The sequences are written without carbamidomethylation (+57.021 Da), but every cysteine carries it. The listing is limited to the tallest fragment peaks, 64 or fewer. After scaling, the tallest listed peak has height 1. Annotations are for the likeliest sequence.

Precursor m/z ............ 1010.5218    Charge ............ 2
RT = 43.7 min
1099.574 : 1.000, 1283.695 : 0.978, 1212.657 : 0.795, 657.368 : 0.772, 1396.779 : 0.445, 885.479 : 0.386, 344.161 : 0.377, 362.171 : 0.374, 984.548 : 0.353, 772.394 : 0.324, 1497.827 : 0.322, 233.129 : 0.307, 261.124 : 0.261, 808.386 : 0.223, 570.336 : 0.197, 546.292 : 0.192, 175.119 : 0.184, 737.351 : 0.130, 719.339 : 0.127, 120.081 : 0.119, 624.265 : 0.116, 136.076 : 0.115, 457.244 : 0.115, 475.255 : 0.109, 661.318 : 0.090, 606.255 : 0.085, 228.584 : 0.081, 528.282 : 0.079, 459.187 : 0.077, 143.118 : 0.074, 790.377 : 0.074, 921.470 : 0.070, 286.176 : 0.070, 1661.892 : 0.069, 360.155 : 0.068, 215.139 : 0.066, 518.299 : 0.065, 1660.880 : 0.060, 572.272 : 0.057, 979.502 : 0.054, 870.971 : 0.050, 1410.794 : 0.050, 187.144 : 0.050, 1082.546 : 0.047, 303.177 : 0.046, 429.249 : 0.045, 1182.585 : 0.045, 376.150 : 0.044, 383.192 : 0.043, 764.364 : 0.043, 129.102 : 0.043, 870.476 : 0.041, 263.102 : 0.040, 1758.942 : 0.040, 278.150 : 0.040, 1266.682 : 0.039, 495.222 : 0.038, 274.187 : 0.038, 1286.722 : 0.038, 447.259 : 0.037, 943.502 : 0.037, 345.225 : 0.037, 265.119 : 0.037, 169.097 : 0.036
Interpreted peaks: y1 +R = 175.119, y2 +V = 274.187, y3 +A = 345.225, y5 +PQ = 570.336, y6 +S = 657.368, y7 +D = 772.394, y8 +L = 885.479, y9 +V = 984.548, y10 +D = 1099.574, y11 +I = 1212.657, y12 +A = 1283.695, y13 +L = 1396.779, y14 +T = 1497.827, y15 +Y = 1660.880, b2 +FD = 263.102, b3 +P = 360.155, b5 +YT = 624.265, b6 +L = 737.351, b7 +A = 808.386, b8 +I = 921.470, y10-NH3 = 1082.546, y16-H2O 2+ = 870.476, b5-H2O = 606.255, b6-H2O = 719.339, b7-H2O = 790.377, internal-TL-CO = 187.144, internal-TL = 215.139, internal-PY-CO = 233.129, internal-PY = 261.124, internal-YT = 265.119, internal-TLA = 286.176, internal-PYT-H2O = 344.161, internal-PYT = 362.171, internal-DPY = 376.150, internal-PYTL = 475.255, internal-PYTLA = 546.292, immonium F = 120.081, immonium Y = 136.076, y16-H2O 2+ isotope = 870.971, y15 isotope = 1661.892
ID: FDPYTLAIDVLDSPQAVR 99%
Modifications: none | Molecular formula: C92H142N22O29 | Calculated mass: 2019.0313 Da | Precursor mass error: -1.1 ppm | Explained intensity: 87% | Bond coverage: 15 of 17 | Protein match: Tyrosine 3-monooxygenase (TH, P07101) | Location: 490-507 | Taxon: Homo sapiens | Measured neutral mass: 2019.029 Da

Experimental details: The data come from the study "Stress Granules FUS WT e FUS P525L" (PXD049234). The specimen is from Homo sapiens. Digestion of the proteins employed trypsin. The mass spectrometer used was Orbitrap Exploris 480, with HCD as the fragmentation method.